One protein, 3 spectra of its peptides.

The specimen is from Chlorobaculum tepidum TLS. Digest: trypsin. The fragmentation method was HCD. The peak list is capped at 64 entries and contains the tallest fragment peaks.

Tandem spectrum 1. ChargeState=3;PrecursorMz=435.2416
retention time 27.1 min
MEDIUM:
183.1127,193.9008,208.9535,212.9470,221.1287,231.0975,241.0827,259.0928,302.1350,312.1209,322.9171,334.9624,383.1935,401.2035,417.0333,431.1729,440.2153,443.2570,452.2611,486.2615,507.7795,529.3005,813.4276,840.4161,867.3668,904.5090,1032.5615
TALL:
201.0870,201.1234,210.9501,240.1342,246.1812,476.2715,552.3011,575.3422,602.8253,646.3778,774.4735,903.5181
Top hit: VTAEEKAVTEVK
Confidence: 0.99
Runners-up: n/a
Assigned peaks: b2-18 at 183.1127; internal AE at 201.0870; b2 at 201.1234; internal TE at 231.0975; internal EE-18 at 241.0827; y2 at 246.1812; internal EE at 259.0928; internal TAE at 302.1350; b4-18 at 383.1935; b4 at 401.2035; y8-18(2+) at 443.2570; y8(2+) at 452.2611; y4 at 476.2715; y9-18(2+) at 507.7795; y10(2+) at 552.3011; y5 at 575.3422; y11(2+) at 602.8253; y6 at 646.3778; y7 at 774.4735; y8 at 903.5181; y9 at 1032.5615

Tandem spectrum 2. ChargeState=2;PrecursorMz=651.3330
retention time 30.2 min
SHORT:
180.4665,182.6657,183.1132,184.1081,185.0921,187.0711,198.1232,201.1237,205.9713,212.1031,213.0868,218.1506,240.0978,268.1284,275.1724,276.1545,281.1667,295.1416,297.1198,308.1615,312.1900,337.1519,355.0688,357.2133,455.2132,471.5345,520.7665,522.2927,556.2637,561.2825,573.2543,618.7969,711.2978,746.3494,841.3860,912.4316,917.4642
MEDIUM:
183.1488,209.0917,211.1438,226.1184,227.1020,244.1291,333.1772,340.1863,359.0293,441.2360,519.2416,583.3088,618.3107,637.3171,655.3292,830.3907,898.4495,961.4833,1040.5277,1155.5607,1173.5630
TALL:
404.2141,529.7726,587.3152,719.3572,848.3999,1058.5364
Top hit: KDPLETVDAGEK
Confidence: 0.99
Runners-up: n/a
Assigned peaks: internal TV-18 at 183.1132; internal PL-28 at 183.1488; internal DP-28 at 185.0921; internal DA at 187.0711; internal TV at 201.1237; internal PL at 211.1438; internal DP at 213.0868; b2-18 at 226.1184; b2-17 at 227.1020; b2 at 244.1291; y2 at 276.1545; y3 at 333.1772; internal PLE at 340.1863; y4 at 404.2141; internal PLET at 441.2360; internal DPLE at 455.2132; y5 at 519.2416; y10-18(2+) at 520.7665; y10(2+) at 529.7726; b5 at 583.3088; y6 at 618.3107; internal PLETVD at 655.3292; y7 at 719.3572; y8-18 at 830.3907; y8 at 848.3999; b8 at 898.4495; y9 at 961.4833; y10-18 at 1040.5277; y10 at 1058.5364; b11 at 1155.5607; y11 at 1173.5630

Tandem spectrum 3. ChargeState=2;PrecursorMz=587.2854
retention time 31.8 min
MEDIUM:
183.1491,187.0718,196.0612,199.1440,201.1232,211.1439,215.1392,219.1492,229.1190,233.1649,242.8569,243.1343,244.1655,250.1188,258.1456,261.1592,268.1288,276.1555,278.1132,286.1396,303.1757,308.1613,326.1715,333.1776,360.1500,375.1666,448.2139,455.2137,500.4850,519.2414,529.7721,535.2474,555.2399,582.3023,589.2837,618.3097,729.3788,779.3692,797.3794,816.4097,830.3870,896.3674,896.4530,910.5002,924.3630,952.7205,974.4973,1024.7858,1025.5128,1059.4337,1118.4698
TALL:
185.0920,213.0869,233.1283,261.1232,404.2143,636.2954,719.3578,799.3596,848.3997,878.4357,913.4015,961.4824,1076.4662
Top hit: DPLETVDAGEK
Confidence: 0.99
Runners-up: n/a
Assigned peaks: a2 at 185.0920; b2 at 213.0869; y2-18 at 258.1456; y2 at 276.1555; internal VDA at 286.1396; b3-18 at 308.1613; b3 at 326.1715; y3 at 333.1776; y4 at 404.2143; b4 at 455.2137; y5 at 519.2414; y10(2+) at 529.7721; y6 at 618.3097; y7 at 719.3578; y8-18 at 830.3870; y8 at 848.3997; y9 at 961.4824

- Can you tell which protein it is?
  Magnesium-chelatase 38 kDa subunit (bchI, Q93SW1).

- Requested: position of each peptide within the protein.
  VTAEEKAVTEVK (26-37), KDPLETVDAGEK (365-376), DPLETVDAGEK (366-376).

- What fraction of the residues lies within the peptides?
  They cover 6% of the protein, 24 of its 392 residues.